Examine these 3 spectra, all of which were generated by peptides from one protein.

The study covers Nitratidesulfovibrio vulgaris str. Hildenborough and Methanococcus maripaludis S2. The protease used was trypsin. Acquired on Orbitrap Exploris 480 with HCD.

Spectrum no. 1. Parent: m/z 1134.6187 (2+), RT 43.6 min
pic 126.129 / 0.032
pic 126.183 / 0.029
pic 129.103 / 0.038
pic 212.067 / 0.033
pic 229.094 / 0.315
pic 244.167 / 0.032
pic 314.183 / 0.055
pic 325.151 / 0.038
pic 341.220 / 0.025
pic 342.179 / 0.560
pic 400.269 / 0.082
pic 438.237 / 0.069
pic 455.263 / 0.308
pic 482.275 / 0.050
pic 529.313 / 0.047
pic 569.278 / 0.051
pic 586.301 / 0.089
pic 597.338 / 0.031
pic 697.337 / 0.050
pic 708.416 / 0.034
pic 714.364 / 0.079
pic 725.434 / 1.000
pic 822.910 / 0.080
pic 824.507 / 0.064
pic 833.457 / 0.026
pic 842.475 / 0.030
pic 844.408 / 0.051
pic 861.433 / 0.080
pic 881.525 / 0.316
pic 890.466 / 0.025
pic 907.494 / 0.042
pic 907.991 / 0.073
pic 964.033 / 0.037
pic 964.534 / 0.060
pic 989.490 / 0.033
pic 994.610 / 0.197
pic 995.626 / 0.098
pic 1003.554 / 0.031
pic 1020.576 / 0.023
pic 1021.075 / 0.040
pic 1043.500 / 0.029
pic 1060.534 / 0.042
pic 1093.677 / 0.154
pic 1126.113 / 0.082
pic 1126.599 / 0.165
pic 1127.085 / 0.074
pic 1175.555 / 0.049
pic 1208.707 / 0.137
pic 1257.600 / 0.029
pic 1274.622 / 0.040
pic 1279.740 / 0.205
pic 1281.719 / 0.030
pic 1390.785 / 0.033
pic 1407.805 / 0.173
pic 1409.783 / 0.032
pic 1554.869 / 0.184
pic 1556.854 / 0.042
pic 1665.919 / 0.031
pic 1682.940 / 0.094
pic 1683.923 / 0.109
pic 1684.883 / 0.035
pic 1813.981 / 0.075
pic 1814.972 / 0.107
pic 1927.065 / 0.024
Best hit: NNLLMQFQADVLGVPVERPK
Probability correct: 99%
Other possibilities: -
Fragment assignments: y6 (725.43); b3 (342.18); y8 (881.53); b2 (229.09); b4 (455.26); y12 (1279.74); y9 (994.61); y14 (1554.87); y13 (1407.81); y10 (1093.68); y11 (1208.71); y16 iso1 (1814.97); y15 (1682.94); b5 (586.30); precursor-NH3²⁺ (1126.11); y3 (400.27); b7 (861.43); b6 (714.36); y16 (1813.98); y16²⁺ iso1 (907.99); b4-NH3 (438.24); y7 (824.51); y17²⁺ iso1 (964.53); a3 (314.18); b7-NH3 (844.41); b5-NH3 (569.28); internal PVER (482.28); b6-NH3 (697.34); b10 (1175.56); y4 (529.31); b9 (1060.53); y16²⁺ (907.49); y18²⁺ iso1 (1021.08); b11 (1274.62); b3-NH3 (325.15); y1-H2O (129.10); y17²⁺ (964.03); y6-NH3 (708.42); b2-NH3 (212.07); b8 (989.49); y13-NH3 (1390.79); y2 (244.17); y15-NH3 (1665.92); b11-NH3 (1257.60); b9-NH3 (1043.50); y15-NH3²⁺ (833.46); internal NLL (341.22); y17 (1927.07); y18²⁺ (1020.58)

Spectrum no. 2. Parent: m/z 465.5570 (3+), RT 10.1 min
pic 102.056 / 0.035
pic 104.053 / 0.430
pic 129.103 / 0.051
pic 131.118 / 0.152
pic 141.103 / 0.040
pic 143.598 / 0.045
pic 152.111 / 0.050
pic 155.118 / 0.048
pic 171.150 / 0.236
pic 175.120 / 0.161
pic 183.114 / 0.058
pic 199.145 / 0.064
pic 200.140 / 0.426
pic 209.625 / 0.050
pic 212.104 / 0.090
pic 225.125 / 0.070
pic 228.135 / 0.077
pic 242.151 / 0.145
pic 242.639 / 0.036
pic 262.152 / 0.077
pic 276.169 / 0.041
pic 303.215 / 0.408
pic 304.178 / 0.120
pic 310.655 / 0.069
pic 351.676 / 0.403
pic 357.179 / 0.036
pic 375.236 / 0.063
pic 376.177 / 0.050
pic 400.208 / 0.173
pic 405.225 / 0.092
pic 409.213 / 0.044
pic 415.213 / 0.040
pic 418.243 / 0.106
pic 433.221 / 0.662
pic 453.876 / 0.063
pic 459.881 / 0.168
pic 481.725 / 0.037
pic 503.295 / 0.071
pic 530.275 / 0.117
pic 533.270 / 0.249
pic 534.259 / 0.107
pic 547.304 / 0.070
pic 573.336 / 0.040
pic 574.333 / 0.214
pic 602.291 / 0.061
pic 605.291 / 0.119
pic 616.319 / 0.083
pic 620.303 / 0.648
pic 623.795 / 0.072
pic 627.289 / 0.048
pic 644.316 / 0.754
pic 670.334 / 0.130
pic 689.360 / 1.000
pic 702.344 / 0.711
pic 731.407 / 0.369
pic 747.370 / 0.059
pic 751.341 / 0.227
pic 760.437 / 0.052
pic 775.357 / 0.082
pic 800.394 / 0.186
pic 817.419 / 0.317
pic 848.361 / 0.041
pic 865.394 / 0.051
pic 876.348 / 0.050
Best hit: RFEPNMSDDKR
Probability correct: 99%
Other possibilities: -
Fragment assignments: b5 (644.32); b3 (433.22); y5 (620.30); Imm-M (104.05); y2 (303.22); y4 (533.27); y6 (751.34); precursor-NH3³⁺ (459.88); y1 (175.12); b2 (304.18); b4 (530.28); y3 (418.24); a3 (405.23); internal PN (212.10); a5 (616.32); b6 (775.36); y5²⁺ (310.66); y5-H2O (602.29); y7 (865.39); y2²⁺ (152.11); y6²⁺ (376.18); y3²⁺ (209.63); b5-NH3 (627.29); y2-NH3²⁺ (143.60); y7-NH3 (848.36); b3-H2O (415.21); y8²⁺ (481.73); Imm-E (102.06)
Probable second peptide in the scan: IQDAQISR (2+, m/z 465.76): b2 (242.15); y2 (262.15); b3 (357.18); y3 (375.24); y4 (503.30); y5 (574.33); y6 (689.36); y7 (817.42)

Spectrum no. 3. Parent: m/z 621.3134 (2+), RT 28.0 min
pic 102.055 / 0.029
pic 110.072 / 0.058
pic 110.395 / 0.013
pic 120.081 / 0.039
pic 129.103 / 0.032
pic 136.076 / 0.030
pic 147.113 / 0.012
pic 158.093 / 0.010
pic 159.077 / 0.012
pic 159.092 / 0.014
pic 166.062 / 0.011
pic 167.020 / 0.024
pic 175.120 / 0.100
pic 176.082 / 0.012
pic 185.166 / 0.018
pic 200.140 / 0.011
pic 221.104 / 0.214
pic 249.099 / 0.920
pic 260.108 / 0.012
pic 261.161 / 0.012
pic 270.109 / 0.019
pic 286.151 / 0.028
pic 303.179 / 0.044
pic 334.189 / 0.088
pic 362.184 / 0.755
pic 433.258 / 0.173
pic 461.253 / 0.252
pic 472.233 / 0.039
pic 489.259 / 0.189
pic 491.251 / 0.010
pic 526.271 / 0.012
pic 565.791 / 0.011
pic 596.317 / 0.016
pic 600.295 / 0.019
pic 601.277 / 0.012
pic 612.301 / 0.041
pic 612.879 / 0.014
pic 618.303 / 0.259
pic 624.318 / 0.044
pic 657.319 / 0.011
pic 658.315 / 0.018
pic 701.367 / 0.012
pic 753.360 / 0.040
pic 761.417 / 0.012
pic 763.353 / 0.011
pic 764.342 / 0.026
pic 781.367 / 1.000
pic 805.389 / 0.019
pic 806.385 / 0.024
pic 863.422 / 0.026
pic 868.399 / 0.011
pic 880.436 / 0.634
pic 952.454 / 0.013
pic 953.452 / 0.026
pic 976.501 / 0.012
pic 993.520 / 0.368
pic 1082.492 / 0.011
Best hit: [Gln->pyro-Glu]-QHLVYEWQR
Probability correct: 99%
Other possibilities: -
Fragment assignments: y5 (781.37); b2 (249.10); b3 (362.18); y6 (880.44); y7 (993.52); y4 (618.30); b4 (461.25); a2 (221.10); y3 (489.26); a4 (433.26); y1 (175.12); a3 (334.19); Imm-H (110.07); y2 (303.18); b5 (624.32); precursor-H2O²⁺ (612.30); b6 (753.36); y3-NH3 (472.23); Imm-Y (136.08); Imm-E (102.06); y2-NH3 (286.15); y5-NH3 (764.34); y4-H2O (600.30); Imm-W (159.09); y4-NH3 (601.28); y7-NH3 (976.50); y5-H2O (763.35); y8²⁺ (565.79); y1-NH3 (158.09)

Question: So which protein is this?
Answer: Glycerol kinase (glpK, Q726H4, Nitratidesulfovibrio vulgaris).

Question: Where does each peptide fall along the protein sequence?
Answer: NNLLMQFQADVLGVPVERPK (413-432), RFEPNMSDDKR (467-477), QHLVYEWQR (478-486).

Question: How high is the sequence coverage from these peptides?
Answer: Covered: 40 of 497 residues = 8%.